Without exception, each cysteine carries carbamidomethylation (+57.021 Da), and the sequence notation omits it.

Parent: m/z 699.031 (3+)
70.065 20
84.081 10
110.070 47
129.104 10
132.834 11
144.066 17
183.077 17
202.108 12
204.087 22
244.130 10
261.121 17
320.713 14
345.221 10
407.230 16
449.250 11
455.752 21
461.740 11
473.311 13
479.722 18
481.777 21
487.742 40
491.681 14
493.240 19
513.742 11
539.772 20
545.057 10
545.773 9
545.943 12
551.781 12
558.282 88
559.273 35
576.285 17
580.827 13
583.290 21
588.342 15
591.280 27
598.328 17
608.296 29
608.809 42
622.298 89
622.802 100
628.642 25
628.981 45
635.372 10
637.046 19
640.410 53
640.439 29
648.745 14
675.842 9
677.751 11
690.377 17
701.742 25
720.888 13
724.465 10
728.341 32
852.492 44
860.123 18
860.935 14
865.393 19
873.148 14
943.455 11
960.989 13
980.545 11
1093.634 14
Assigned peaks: b10(2+) iso1 = 622.802 | b10(2+) = 622.298 | y6 = 640.410 | immonium H = 110.070 | y8 = 852.492 | b12(2+) = 728.341 | y9-H2O(2+) = 481.777 | immonium P = 70.065 | b7 = 865.393 | y10 = 1093.634 | y6(2+) = 320.713 | b17(2+) = 960.989 | y9 = 980.545 | y3 = 345.221
Rank 1: RYVQACSHLQPDPVVGLR
Confidence: good
Other possibilities: none close
PTMs: only the fixed ones | Explained intensity: 34% | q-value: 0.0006 | Neutral mass: 2094.071 Da | Stretches of unproven order: R1-S7, P11-D12, P13-V15, G16-L17

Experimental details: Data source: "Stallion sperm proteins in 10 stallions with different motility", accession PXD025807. The sample was taken from Equus caballus. Experimental condition: material: spermatozoa; method: reversed-phase UHPLC, positive ESI, Q-TOF, auto MS/MS, label-free. Protease: trypsin. Tandem mass spectra were obtained by CID.